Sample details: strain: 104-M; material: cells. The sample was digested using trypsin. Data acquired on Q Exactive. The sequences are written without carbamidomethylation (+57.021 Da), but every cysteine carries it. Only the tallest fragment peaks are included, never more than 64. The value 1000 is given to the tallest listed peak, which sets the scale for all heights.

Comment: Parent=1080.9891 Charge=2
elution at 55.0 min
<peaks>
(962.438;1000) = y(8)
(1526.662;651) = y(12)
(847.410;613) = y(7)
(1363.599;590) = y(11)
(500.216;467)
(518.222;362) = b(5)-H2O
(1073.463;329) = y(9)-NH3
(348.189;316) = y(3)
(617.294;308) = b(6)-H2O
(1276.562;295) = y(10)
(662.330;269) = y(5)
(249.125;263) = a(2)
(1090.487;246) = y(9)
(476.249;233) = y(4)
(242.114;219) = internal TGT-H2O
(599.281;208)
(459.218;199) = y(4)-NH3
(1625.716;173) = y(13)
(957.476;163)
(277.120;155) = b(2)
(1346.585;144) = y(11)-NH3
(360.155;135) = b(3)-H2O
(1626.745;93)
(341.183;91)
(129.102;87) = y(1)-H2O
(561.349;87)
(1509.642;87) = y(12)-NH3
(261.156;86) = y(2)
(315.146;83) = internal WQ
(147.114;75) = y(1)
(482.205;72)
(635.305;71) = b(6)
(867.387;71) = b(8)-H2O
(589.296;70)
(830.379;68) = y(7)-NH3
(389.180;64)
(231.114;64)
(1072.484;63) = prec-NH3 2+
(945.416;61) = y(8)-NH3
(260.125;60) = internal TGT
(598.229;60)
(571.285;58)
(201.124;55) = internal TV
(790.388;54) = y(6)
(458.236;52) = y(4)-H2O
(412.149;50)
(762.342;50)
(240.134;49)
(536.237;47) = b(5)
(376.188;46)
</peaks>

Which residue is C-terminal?
Lysine (K).

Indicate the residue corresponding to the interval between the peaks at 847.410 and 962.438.
The gap equals 115.028 and corresponds to asparagine (N) with deamidation, which has a residue mass of 115.027.

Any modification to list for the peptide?
Yes, this peptide carries deamidation on N11.

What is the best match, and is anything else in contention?
- EFTGTVYSWQN[Deamidated]GQWQSNK (secure, 99%)